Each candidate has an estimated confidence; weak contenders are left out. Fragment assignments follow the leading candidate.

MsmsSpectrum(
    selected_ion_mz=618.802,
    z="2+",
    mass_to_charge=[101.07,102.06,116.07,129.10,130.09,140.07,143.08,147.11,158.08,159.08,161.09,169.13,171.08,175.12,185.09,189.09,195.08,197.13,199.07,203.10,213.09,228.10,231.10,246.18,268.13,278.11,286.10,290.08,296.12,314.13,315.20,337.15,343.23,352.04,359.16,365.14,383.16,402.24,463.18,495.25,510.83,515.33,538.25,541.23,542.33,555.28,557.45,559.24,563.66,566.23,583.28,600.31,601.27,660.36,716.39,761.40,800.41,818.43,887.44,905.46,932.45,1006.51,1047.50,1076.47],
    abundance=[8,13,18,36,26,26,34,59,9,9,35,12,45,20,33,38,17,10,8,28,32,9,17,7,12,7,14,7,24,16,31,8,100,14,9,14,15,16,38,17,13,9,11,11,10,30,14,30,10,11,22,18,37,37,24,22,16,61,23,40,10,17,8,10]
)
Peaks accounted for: [(147.11, "y1+"), (246.18, "y2+"), (343.23, "y3+"), (660.36, "y6+"), (761.40, "y7+"), (818.43, "y8+"), (905.46, "y9+"), (1006.51, "y10+"), (231.10, "b2+"), (129.10, "y1-H2O+"), (130.09, "y1-NH3+"), (800.41, "y8-H2O+"), (887.44, "y9-H2O+"), (213.09, "b2-H2O+"), (314.13, "b3-H2O+"), (102.06, "a1+"), (203.10, "a2+"), (159.08, "int GT"), (161.09, "int TS-CO"), (169.13, "int PV-CO"), (171.08, "int TS-H2O"), (189.09, "int TS"), (197.13, "int PV")]
Call: ETTSGTSTEPVK
Match confidence: 99%
Mods: none
Elemental formula: C50H85N13O23
Theoretical neutral mass: 1235.5881 Da
Explained intensity: 50%
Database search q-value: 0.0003
Organism: Homo sapiens
Observed mass: 1235.589 Da
Residues whose order the peaks leave open: E1-T2, S7-E9

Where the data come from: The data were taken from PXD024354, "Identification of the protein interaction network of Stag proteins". The origin of the sample is Homo sapiens. Sample conditions: strain: HCT116 RAD21-mAID-mClover OsTIR1; material: chromatin-bound protein immunoprecipitate. Cleavage enzyme: trypsin. Note that the instrument was Q Exactive. Processing: isotope clusters collapsed and converted to charge 1; other peaks left as measured.